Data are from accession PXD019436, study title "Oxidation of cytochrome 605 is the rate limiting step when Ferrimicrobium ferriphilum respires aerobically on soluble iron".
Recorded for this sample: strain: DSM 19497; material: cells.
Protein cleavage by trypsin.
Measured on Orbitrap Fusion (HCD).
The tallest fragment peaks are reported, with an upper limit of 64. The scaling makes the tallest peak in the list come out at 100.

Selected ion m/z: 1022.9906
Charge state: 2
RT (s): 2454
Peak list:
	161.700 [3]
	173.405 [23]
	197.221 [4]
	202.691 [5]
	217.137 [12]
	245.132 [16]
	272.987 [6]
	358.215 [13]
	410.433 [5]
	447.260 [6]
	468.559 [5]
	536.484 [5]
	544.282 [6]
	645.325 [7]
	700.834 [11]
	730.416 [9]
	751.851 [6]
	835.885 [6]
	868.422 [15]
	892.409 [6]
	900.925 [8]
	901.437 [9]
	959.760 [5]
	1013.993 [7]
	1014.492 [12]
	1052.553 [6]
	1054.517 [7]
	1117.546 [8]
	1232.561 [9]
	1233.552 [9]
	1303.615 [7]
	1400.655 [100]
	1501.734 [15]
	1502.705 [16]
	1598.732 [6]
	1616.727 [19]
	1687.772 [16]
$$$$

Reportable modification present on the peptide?
Yes. Present: deamidation on Q12.

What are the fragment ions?
730.42 = y6, 1117.55 = y9 +EEQ[Deamidated], 1232.56 = y10 +D, 1303.62 = y11 +A, 1400.66 = y12 +P, 700.83 = y12(2+), 1616.73 = y14 +DT, 1687.77 = y15 +A, 900.93 = y16(2+) +L, 245.13 = b2 +MI, 358.22 = b3 +L, 544.28 = b5 +AD, 645.33 = b6 +T, 1598.73 = y14-H2O, 835.89 = y15-NH3(2+), 892.41 = y16-NH3(2+), 217.14 = a2, 1013.99 = prec-H2O(2+), 1014.49 = prec-NH3(2+)

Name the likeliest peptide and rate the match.
MILADTPADEEQ[Deamidated]ALEELR (prob. 95%)